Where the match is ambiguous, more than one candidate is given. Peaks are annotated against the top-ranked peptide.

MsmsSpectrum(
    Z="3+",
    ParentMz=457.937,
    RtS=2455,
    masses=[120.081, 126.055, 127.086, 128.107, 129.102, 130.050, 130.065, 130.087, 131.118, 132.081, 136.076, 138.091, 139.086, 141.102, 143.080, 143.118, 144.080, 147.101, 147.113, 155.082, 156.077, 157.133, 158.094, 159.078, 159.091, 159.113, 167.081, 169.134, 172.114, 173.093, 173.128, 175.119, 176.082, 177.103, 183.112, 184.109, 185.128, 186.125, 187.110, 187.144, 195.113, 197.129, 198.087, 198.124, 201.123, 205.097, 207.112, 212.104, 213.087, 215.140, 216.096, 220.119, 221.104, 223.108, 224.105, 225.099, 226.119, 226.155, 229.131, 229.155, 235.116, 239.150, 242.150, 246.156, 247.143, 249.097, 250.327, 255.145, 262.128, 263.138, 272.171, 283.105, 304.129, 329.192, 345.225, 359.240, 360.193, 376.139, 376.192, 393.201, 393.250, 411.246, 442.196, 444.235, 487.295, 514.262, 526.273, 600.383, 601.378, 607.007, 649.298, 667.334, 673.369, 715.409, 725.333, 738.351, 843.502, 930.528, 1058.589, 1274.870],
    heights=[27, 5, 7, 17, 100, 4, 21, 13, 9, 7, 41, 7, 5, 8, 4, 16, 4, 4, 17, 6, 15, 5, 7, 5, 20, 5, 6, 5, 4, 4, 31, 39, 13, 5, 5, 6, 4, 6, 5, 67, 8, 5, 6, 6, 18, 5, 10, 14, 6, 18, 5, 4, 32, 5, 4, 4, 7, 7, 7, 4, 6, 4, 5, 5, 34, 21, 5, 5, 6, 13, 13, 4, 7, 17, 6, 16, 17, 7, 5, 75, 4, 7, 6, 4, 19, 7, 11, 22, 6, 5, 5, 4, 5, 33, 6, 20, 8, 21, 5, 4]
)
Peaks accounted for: 175.119 (y1); 246.156 (y2); 359.240 (y3); 487.295 (y4); 600.383 (y5); 715.409 (y6); 843.502 (y7); 930.528 (y8); 1058.589 (y9); 201.123 (b2); 158.094 (y1-NH3); 229.131 (y2-NH3); 183.112 (b2-H2O); 173.128 (a2)
Likeliest peptide: VTIQSKDIQLAR
Match probability: 99%
Calculated mass: 1370.7882 Da
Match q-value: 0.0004
Source protein: Histone H3 (hhtA, P61832)
Observed mass: 1370.789 Da

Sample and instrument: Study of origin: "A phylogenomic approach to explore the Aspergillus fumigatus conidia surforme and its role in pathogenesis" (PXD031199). Recorded for this sample: material: conidial surface peptides (trypsin shaving); medium: potato dextrose agar. Protease for the digest: trypsin. The data come from Q Exactive HF.